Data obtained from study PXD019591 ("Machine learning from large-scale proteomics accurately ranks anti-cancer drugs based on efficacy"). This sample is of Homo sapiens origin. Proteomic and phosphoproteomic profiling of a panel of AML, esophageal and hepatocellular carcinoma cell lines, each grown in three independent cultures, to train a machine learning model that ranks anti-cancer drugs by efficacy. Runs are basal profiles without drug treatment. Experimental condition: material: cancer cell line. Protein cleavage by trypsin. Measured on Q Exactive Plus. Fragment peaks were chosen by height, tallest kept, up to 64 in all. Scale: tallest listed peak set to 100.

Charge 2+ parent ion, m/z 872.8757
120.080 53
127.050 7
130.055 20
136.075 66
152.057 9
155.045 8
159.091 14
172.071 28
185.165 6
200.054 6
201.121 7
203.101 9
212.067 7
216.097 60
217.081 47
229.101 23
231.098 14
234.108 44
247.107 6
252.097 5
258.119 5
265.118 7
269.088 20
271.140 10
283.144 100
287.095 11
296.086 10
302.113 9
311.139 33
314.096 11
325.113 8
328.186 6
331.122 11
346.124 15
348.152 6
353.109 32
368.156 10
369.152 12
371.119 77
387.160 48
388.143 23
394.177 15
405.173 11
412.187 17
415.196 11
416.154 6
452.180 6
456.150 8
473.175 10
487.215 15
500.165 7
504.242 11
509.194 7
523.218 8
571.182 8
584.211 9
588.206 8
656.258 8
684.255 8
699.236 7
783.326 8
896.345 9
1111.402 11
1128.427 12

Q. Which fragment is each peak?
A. F immonium (120.080), Y immonium (136.075), W immonium (159.091), int GN (172.071), int TE-CO (203.101), y2-H2O (216.097), y2-NH3 (217.081), int TE (231.098), y2 (234.108), int YT-H2O (247.107), int YT (265.118), int VGN (271.140), a2 (283.144), int WD (302.113), b2 (311.139), int DLV (328.186), y3-NH3 (331.122), int TED (346.124), y3 (348.152), y4-H2O (387.160), y4-NH3 (388.143), b3-H2O (394.177), y4 (405.173), b3 (412.187), int WDL (415.196), int NWD (416.154), int DGNW (473.175), y5-NH3 (487.215), y5 (504.242), b4-H2O (523.218), b5 (656.258), b9-NH3 (1111.402), b9 (1128.427)

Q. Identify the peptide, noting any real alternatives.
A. FYTEDGNWDLVGNNT
P(correct): 0.99

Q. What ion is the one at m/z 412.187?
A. The identity of the m/z 412.187 peak is b3: the first 3 residues (FYT), charge 1+.

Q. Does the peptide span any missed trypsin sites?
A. The peptide contains none.